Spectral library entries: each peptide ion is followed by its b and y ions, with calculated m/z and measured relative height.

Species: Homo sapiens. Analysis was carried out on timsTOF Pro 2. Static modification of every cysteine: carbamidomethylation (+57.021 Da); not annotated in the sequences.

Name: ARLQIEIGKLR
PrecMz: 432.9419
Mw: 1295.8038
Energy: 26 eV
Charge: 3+
# m/z (Th)|Abundance|ion
824.499|30|b7
711.415|18|b6
613.391|100|y10^2+
586.404|23|y5
473.319|48|y4
341.230|19|b3
END

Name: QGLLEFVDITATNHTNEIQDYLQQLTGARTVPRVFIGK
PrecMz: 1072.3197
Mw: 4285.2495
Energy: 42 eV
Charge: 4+
# m/z (Th)|Abundance|ion
1187.631|50|b11
1145.637|4|y20^2+
1081.608|50|y19^2+
1024.094|42|y18^2+
770.394|35|b14^2+
757.962|52|y14^2+
688.366|43|b6
541.298|100|b5
412.255|55|b4
299.171|79|b3
END

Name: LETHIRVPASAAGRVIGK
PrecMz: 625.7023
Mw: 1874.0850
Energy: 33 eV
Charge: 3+
# m/z (Th)|Abundance|ion
1246.690|16|b12
1175.653|7|b11
1125.674|21|y12
1026.605|31|y11
1017.584|22|b9
929.553|8|y10
881.508|36|y17^2+
864.997|20|b17^2+
858.516|25|y9
849.494|20|b7
836.486|31|b16^2+
816.986|82|y16^2+
779.944|29|b15^2+
771.484|6|y8
766.463|39|y15^2+
750.426|14|b6
700.446|27|y7
697.933|39|y14^2+
641.391|29|y13^2+
629.409|23|y6
623.849|32|b12^2+
594.325|32|b5
588.330|32|b11^2+
563.341|28|y12^2+
552.812|37|b10^2+
513.806|29|y11^2+
509.296|100|b9^2+
481.241|31|b4
473.777|48|b8^2+
429.761|35|y9^2+
425.251|43|b7^2+
375.716|44|b6^2+
243.134|16|b2
241.124|24|b4^2+
END

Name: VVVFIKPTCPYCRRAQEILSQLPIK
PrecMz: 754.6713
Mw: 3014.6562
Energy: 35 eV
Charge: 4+
# m/z (Th)|Abundance|ion
1395.832|11|y12
1330.214|4|b22^2+
1286.198|11|y21^2+
1273.672|20|b21^2+
1229.656|15|y20^2+
1209.643|9|b20^2+
1168.694|12|y10
1166.127|27|b19^2+
1165.609|24|y19^2+
1117.083|24|y18^2+
1109.585|17|b18^2+
1053.043|7|b17^2+
1040.635|17|y9
988.521|6|b16^2+
924.492|9|b15^2+
911.592|4|y8
798.508|4|y7
686.460|17|b6
685.424|16|y6
598.392|13|y5
558.365|17|b5
470.334|14|y4
445.281|100|b4
357.250|60|y3
343.216|8|y6^2+
298.213|52|b3
260.197|15|y2
199.144|15|b2
END

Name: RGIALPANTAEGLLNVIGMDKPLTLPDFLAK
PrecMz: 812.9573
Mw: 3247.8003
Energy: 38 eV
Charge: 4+
# m/z (Th)|Abundance|ion
1546.857|30|y30^2+
1357.773|23|y12
1285.699|33|y24^2+
1264.701|23|b13
1242.746|16|y11
1228.677|32|y23^2+
1178.153|32|y22^2+
1151.617|19|b12
1142.635|56|y21^2+
1114.651|29|y10
1094.595|27|b11
1078.113|59|y20^2+
1049.603|28|y19^2+
1017.598|11|y9
993.061|55|y18^2+
965.553|34|b10
936.519|30|y17^2+
904.514|42|y8
894.516|50|b9
881.005|26|b18^2+
879.497|51|y16^2+
829.963|50|y15^2+
803.466|19|y7
795.952|39|b16^2+
793.468|60|b8
773.421|40|y14^2+
746.418|22|b15^2+
744.910|16|y13^2+
690.382|51|y6
689.396|39|b14^2+
679.425|56|b7
679.390|23|y12^2+
632.854|23|b13^2+
621.876|29|y11^2+
608.388|33|b6
576.312|9|b12^2+
557.829|58|y10^2+
547.801|44|b11^2+
511.335|100|b5
483.280|60|b10^2+
478.302|24|y4
452.761|56|y8^2+
447.761|81|b9^2+
398.251|19|b4
345.695|38|y6^2+
340.216|40|b7^2+
END

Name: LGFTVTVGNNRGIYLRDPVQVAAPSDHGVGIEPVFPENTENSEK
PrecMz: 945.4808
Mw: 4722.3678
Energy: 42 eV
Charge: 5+
# m/z (Th)|Abundance|ion
1390.649|18|y12
1262.104|35|y24^2+
1194.527|48|y10
1150.629|36|b21^2+
1049.490|37|y19^2+
1047.459|67|y9
950.406|36|y8
821.364|40|y7
760.349|61|y13^2+
718.413|50|b7
695.828|61|y12^2+
619.345|25|b6
606.273|54|y5
597.767|22|y10^2+
524.233|100|y9^2+
END

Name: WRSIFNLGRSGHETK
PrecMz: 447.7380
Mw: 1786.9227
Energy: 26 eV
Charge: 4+
# m/z (Th)|Abundance|ion
871.438|24|y8
814.417|28|y7
804.415|50|b6
723.378|27|y13^2+
706.371|35|b12^2+
690.372|35|b5
637.841|49|b11^2+
623.320|32|y11^2+
571.283|37|y5
549.786|62|y10^2+
543.304|48|b4
514.262|35|y4
492.765|33|y9^2+
436.223|100|y8^2+
430.220|44|b3
343.188|38|b2
286.145|55|y5^2+
248.160|34|y2
END

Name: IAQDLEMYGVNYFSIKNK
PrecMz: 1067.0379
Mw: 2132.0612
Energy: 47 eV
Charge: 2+
# m/z (Th)|Abundance|ion
1592.778|28|y13
1544.709|24|b13
1463.735|17|y12
1397.641|22|b12
1332.695|61|y11
1234.577|27|b11
1169.631|90|y10
1120.534|37|b10
1112.610|8|y9
1021.466|22|b9
1013.541|48|y8
964.444|36|b8
899.499|25|y7
801.381|25|b7
736.435|24|y6
670.341|52|b6
589.367|100|y5
541.298|59|b5
502.335|17|y4
428.214|72|b4
389.251|60|y3
313.187|77|b3
261.156|40|y2
END

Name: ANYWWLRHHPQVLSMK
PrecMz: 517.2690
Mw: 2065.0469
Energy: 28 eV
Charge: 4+
# m/z (Th)|Abundance|ion
1264.612|6|b9
1127.553|9|b8
1076.567|10|y9
990.494|17|b7
939.508|7|y8
894.958|8|b14^2+
859.459|16|y13^2+
851.442|11|b13^2+
802.449|100|y7
794.900|15|b12^2+
766.419|32|y12^2+
745.365|14|b11^2+
721.309|2|b5
705.396|26|y6
681.336|14|b10^2+
673.380|33|y11^2+
632.810|15|b9^2+
616.838|10|y10^2+
577.338|23|y5
564.280|16|b8^2+
538.787|18|y9^2+
535.230|17|b4
478.269|31|y4
470.258|34|y8^2+
401.728|35|y7^2+
365.185|13|y3
349.151|20|b3
278.153|16|y2
END